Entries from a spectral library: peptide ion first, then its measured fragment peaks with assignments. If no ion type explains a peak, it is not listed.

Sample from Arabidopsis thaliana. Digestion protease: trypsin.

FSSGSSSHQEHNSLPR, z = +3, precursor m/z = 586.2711
175.118	11	y1
207.112	44	a2
217.097	7	b2-H2O
235.107	25	b2
272.172	16	y2
304.128	7	b3-H2O
385.258	5	y3
472.287	8	y4
508.237	11	y14(3+)
508.574	15	y14(3+) iso1
537.250	16	y15(3+)
559.280	11	y9(2+)
580.604	7	parent-NH3(3+)
602.794	12	y10(2+)
646.315	11	y11(2+)
646.811	16	y11(2+) iso1
689.830	18	y12(2+)
709.329	7	y13-H2O(2+)
718.338	33	y13(2+)
723.390	12	y6
752.852	8	y14-H2O(2+)
753.348	18	y14-NH3(2+)
761.854	100	y14(2+)
796.362	14	y15-H2O(2+)
805.370	66	y15(2+)
852.428	13	y7
980.488	14	y8
1117.549	5	y9
Confidence: firm

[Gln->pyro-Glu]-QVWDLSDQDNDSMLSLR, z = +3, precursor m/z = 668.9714
159.091	72	imm(W)
175.118	18	y1
201.125	20	internal-LS
244.090	25	internal-DQ
288.203	16	y2
302.114	58	internal-WD
375.234	79	y3
397.189	37	b3
488.318	100	y4
512.214	100	b4
619.359	36	y5
706.391	74	y6
821.410	29	y7
935.462	34	y8
1050.485	24	y9
Confidence: firm

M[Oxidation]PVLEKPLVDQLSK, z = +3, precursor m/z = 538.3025
147.112	9	y1
181.096	10	b2-CH4SO
217.100	7	a2
234.144	14	y2
245.095	14	b2
280.164	6	b3-CH4SO
310.212	6	internal-PVL
344.163	14	b3
450.263	35	y8(2+)
458.260	7	y4-NH3
475.287	12	y4
489.292	18	y13(3+)
514.311	13	y9(2+)
516.971	100	parent-CH4SO(3+)
522.292	7	b5-CH4SO
532.300	19	parent-H2O(3+)
578.831	10	y10(2+)
586.289	9	b5
590.314	32	y5
635.372	31	y11(2+)
684.908	30	y12(2+)
689.380	41	y6
733.434	47	y13(2+)
802.464	17	y7
899.518	57	y8
Confidence: firm

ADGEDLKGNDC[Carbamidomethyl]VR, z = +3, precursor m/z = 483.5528
159.077	35	a2
175.120	21	y1
187.072	38	b2
242.187	6	internal-LK
244.093	7	b3
302.100	24	internal-DGE
416.194	6	y7-NH3(2+)
417.129	8	internal-DGED
424.710	23	y7(2+)
434.221	17	y3
481.251	24	y8(2+)
538.766	38	y9(2+)
549.247	8	y4
603.292	16	y10(2+)
631.797	98	y11(2+)
663.290	12	y5
680.308	20	y12-H2O(2+)
689.311	58	y12(2+)
720.314	100	y6
848.408	30	y7
Confidence: firm